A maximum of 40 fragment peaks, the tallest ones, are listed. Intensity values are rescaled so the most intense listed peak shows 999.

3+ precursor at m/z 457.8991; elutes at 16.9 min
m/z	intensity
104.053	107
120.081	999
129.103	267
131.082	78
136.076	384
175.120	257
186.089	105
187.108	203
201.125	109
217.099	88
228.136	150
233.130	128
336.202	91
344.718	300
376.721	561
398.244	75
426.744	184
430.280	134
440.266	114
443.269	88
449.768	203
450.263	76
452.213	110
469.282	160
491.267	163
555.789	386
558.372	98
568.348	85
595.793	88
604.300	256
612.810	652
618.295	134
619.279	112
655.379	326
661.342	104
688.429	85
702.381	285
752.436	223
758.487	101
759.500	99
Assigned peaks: Imm-F (120.08) | y1 (175.12) | y7(2+) (426.74) | y8(2+) (491.27) | y9(2+) (555.79) | y10-NH3(2+) (604.30) | y10(2+) (612.81)
ID: FNEEARHALER
Match confidence: 99%
Mods: none; Precursor mass error: +4.6 ppm; Matched intensity: 35%; Protein's organism: Acididesulfobacillus acetoxydans

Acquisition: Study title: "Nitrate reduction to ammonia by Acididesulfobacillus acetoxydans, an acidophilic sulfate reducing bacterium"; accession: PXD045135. The sample comes from Acididesulfobacillus acetoxydans. The sample: strain: DSM 29876; material: cells; medium: anoxic basal medium with glycerol and yeast extract; time: mid-exponential phase; treatment: sulfate as electron acceptor (20 mM sulfate). Digestion enzyme: trypsin. Acquisition details: instrument Orbitrap Exploris 480, fragmentation HCD.